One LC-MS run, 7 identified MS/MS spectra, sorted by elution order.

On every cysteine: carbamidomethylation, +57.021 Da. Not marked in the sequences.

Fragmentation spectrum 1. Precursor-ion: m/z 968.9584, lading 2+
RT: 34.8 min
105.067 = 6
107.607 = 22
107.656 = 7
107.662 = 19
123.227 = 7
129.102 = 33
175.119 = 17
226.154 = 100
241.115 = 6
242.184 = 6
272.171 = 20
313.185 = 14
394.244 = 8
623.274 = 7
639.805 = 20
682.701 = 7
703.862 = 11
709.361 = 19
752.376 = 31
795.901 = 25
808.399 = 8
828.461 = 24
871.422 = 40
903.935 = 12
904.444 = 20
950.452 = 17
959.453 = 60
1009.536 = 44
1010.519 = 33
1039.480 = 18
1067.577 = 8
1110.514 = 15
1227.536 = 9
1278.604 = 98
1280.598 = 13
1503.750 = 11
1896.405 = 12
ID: ESESPKPAAGASDASTFQR at M+1
Est. probability: 0.99
Alternatives: none in contention
Peak annotations: 175.119 y1; 709.361 y6; 1039.480 y10; 1110.514 y11; 1278.604 y13; 639.805 y13(2+); 1503.750 y15; 752.376 y15(2+); 795.901 y16(2+); 903.935 y18(2+); 1227.536 b13; 959.453 p-18(2+); 226.154 PK internal; 313.185 SPK internal; 394.244 PKPA internal; 904.444 y18(2+) M+1

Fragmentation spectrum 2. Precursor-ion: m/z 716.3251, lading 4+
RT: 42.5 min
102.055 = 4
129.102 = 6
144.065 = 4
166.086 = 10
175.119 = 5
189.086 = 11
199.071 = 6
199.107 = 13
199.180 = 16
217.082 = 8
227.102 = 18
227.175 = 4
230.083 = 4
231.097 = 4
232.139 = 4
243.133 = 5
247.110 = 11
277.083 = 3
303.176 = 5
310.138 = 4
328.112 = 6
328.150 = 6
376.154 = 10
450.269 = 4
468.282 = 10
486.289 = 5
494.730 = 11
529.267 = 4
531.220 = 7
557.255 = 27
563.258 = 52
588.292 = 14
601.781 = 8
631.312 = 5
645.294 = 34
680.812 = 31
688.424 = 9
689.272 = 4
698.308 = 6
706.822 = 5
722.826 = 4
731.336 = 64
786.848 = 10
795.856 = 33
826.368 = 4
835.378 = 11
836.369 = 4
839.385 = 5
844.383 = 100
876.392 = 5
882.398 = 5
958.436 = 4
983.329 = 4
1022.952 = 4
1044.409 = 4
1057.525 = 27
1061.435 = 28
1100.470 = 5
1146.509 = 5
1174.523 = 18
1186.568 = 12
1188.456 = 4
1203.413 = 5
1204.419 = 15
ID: DTENQTKEDLPETASVDREDGQGNGR at M+1
Est. probability: 0.99
Alternatives: none in contention
Peak annotations: 175.119 y1; 232.139 y2; 494.730 y9(2+); 601.781 y11(2+); 645.294 y12(2+); 680.812 y13(2+); 731.336 y14(2+); 795.856 y15(2+); 844.383 y16(2+); 563.258 y16(3+); 958.436 y18(2+); 1022.952 y19(2+); 882.398 y24(3+); 217.082 b2; 689.272 b6; 1061.435 b9; 531.220 b9(2+); 1174.523 b10; 786.848 b14(2+); 722.826 y14-17(2+); 835.378 y16-18(2+); 199.071 b2-18; 328.112 b3-18; 1044.409 b9-17; 189.086 a2; 199.107 PE-28 internal; 227.102 PE internal; 231.097 TE internal; 310.138 PET-18 internal; 328.150 PET internal; 102.055 imm E

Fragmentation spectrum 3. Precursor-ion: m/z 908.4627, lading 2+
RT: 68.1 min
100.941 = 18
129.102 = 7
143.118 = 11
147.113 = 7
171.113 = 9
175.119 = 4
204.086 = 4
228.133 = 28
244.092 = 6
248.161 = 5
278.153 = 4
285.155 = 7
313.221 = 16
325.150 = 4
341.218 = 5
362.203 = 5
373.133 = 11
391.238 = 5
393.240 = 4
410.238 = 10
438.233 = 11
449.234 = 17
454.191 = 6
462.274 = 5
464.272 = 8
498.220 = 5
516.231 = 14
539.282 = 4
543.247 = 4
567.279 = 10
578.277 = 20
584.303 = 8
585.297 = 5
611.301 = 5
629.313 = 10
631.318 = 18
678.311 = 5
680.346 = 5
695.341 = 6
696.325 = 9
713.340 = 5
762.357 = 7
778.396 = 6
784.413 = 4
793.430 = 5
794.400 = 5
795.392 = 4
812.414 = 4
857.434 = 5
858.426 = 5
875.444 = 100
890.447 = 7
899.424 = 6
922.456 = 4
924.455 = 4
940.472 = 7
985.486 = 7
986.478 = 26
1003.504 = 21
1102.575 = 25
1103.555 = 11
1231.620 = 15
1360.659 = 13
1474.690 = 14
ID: GLGLNEEVQPSIESNTK at M+1
Est. probability: 0.99
Alternatives: none in contention
Peak annotations: 147.113 y1; 248.161 y2; 362.203 y3; 449.234 y4; 578.277 y5; 778.396 y7; 875.444 y8; 1003.504 y9; 1102.575 y10; 1231.620 y11; 1360.659 y12; 1474.690 y13; 794.400 y14(2+); 171.113 b2; 228.133 b3; 341.218 b4; 584.303 b6; 713.340 b7; 812.414 b8; 940.472 b9; 129.102 y1-18; 857.434 y8-18; 858.426 y8-17; 985.486 y9-18; 986.478 y9-17; 567.279 b6-17; 695.341 b7-18; 696.325 b7-17; 795.392 b8-17; 922.456 b9-18; 143.118 a2; 313.221 a4; 784.413 a8; 244.092 NE internal; 285.155 GLN internal; 373.133 NEE internal

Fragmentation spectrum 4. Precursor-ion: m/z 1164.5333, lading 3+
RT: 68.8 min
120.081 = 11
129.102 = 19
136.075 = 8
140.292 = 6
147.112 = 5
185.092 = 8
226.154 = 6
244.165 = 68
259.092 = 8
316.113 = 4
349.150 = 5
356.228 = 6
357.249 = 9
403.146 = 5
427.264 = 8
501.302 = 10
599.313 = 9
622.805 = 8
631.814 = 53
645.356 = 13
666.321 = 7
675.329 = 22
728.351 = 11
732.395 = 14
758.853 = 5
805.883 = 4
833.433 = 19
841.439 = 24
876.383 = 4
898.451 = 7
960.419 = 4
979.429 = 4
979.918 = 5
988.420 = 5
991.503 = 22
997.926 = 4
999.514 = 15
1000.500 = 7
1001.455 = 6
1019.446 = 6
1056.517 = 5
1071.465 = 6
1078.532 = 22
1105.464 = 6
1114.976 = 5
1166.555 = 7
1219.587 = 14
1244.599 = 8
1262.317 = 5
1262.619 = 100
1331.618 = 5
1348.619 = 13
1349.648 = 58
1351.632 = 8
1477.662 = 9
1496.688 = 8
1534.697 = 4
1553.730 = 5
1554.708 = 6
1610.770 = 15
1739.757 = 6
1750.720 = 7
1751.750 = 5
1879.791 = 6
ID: KVQAGDELGTGYEEGSEEGGFSPSSGTTSGSGSLPK at M+2
Est. probability: 0.99
Alternatives: none in contention
Peak annotations: 147.112 y1; 244.165 y2; 357.249 y3; 501.302 y5; 645.356 y7; 732.395 y8; 833.433 y9; 991.503 y11; 1078.532 y12; 1262.619 y14; 631.814 y14(2+); 1349.648 y15; 675.329 y15(2+); 1553.730 y17; 1610.770 y18; 805.883 y18(2+); 1071.465 y23(2+); 356.228 b3; 427.264 b4; 599.313 b6; 728.351 b7; 841.439 b8; 898.451 b9; 999.514 b10; 1056.517 b11; 1219.587 b12; 1348.619 b13; 1477.662 b14; 1534.697 b15; 1879.791 b18; 129.102 y1-18; 226.154 y2-18; 1244.599 y14-18; 622.805 y14-18(2+); 1331.618 b13-17; 758.853 b15-18(2+); 960.419 b19-17(2+); 988.420 b20-18(2+); 1105.464 b22-18(2+); 185.092 SP internal; 259.092 EE internal; 316.113 EEG internal; 349.150 GGFS internal; 403.146 EEGS internal; 120.081 imm F; 136.075 imm Y

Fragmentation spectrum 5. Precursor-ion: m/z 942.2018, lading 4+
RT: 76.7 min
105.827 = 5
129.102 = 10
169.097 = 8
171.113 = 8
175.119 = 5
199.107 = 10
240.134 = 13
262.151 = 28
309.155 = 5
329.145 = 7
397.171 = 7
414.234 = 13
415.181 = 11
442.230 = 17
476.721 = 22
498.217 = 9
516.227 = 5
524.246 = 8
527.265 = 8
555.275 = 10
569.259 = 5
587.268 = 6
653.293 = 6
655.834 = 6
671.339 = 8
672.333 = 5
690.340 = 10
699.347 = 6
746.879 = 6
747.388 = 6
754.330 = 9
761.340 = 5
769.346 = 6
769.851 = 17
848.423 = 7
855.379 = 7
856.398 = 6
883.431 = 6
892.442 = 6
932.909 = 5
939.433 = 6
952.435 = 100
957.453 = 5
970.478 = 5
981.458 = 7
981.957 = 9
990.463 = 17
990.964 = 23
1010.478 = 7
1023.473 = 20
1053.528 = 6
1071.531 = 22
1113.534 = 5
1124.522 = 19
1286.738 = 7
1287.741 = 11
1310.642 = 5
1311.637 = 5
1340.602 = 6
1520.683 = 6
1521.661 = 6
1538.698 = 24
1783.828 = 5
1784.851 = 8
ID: KQPTDTPTTTPAASLDSAPSSGLPTSETAPTTEFDSR at M+3
Est. probability: 0.90
Alternatives: none in contention
Peak annotations: 175.119 y1; 262.151 y2; 524.246 y4; 653.293 y5; 754.330 y6; 855.379 y7; 952.435 y8; 476.721 y8(2+); 1023.473 y9; 1124.522 y10; 1340.602 y12; 1538.698 y14; 769.851 y14(2+); 990.463 y19(2+); 671.339 b6; 970.478 b9; 1071.531 b10; 655.834 b13(2+); 699.347 b14(2+); 892.442 b18(2+); 1520.683 y14-18; 1521.661 y14-17; 761.340 y14-17(2+); 981.458 y19-18(2+); 981.957 y19-17(2+); 240.134 b2-17; 169.097 b3-17(2+); 1053.528 b10-18; 527.265 b10-18(2+); 690.340 b14-18(2+); 746.879 b15-18(2+); 883.431 b18-18(2+); 171.113 GL internal; 199.107 PT internal; 329.145 PSSG internal; 415.181 PTDT internal; 442.230 PSSGL internal; 516.227 PTSET internal; 555.275 PAASLD internal; 587.268 PTSETA internal; 990.964 y19(2+) M+1

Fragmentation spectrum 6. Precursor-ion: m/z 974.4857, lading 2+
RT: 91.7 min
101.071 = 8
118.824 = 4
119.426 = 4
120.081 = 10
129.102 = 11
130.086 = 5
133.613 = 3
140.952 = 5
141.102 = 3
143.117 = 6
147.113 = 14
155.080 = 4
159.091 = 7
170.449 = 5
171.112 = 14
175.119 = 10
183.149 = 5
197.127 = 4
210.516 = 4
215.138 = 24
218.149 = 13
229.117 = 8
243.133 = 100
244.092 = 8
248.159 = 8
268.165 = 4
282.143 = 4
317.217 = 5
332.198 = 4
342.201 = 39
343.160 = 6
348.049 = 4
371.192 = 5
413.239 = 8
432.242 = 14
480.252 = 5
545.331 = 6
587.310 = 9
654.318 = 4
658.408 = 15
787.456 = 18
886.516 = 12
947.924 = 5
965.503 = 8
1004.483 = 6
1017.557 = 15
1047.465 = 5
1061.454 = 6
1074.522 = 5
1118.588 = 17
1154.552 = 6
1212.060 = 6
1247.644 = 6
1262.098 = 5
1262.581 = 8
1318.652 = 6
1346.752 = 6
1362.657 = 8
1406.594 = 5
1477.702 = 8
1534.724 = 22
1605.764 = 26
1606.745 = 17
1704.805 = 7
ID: IEVAGDDETMVELLDVAK at M+1
Est. probability: 0.99
Alternatives: none in contention
Peak annotations: 147.113 y1; 218.149 y2; 317.217 y3; 432.242 y4; 545.331 y5; 658.408 y6; 787.456 y7; 886.516 y8; 1017.557 y9; 1247.644 y11; 1362.657 y12; 1477.702 y13; 1534.724 y14; 1605.764 y15; 1704.805 y16; 243.133 b2; 342.201 b3; 413.239 b4; 1061.454 b10; 129.102 y1-18; 130.086 y1-17; 215.138 a2; 143.117 VA-28 internal; 171.112 VA internal; 229.117 EV internal; 244.092 AGD internal; 343.160 VAGD internal

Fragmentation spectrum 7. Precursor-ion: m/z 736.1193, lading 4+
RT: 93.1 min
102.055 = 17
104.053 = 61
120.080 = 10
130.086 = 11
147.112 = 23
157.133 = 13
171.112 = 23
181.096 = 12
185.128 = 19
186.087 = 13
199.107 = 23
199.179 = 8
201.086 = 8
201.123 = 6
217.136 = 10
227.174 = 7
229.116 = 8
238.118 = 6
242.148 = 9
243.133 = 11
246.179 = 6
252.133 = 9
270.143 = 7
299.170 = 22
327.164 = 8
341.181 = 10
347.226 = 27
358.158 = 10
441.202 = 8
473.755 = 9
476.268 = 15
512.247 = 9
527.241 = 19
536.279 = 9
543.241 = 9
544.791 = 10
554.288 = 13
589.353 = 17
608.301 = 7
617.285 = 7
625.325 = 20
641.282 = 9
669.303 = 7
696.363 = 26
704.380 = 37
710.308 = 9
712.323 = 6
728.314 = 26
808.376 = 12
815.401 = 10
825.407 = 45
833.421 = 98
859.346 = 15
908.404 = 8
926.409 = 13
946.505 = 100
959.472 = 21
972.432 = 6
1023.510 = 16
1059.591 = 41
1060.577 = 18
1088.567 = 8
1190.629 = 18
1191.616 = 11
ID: LANPSAAAEPTPTAASDGQMLLEDLETVK at M+1
Est. probability: 0.99
Alternatives: none in contention
Peak annotations: 147.112 y1; 246.179 y2; 347.226 y3; 476.268 y4; 589.353 y5; 704.380 y6; 833.421 y7; 946.505 y8; 473.755 y8(2+); 1059.591 y9; 1190.629 y10; 959.472 y18(2+); 185.128 b2; 299.170 b3; 554.288 b6; 625.325 b7; 696.363 b8; 825.407 b9; 1023.510 b11; 130.086 y1-17; 536.279 b6-18; 608.301 b7-17; 808.376 b9-17; 157.133 a2; 171.112 PT-28 internal; 181.096 PT-18 internal; 186.087 AN internal; 199.107 PT internal; 199.179 LL-28 internal; 201.086 AE internal; 201.123 TV internal; 227.174 LL internal; 229.116 DL internal; 243.133 LE internal; 252.133 PTA-18 internal; 270.143 PTA internal; 327.164 PSAA internal; 341.181 PTAA internal; 358.158 LED internal; 527.241 PSAAAE internal; 543.241 PTAASD internal; 102.055 imm E; 104.053 imm M

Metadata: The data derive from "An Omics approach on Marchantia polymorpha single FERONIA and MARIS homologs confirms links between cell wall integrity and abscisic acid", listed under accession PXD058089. Source organism: Marchantia polymorpha. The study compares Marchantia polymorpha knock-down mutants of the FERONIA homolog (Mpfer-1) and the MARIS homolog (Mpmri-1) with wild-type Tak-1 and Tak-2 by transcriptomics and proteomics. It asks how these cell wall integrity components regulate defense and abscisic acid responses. Sample details: run type: fraction series; material: thallus with rhizoids; pooled conditions: Tak-1, Tak-2, Mpfer-1, Mpmri-1; extract: strong cation exchange fractionation; fraction: SCX fraction 5. The digest was prepared with trypsin. Acquisition details: instrument Q Exactive Plus, fragmentation HCD.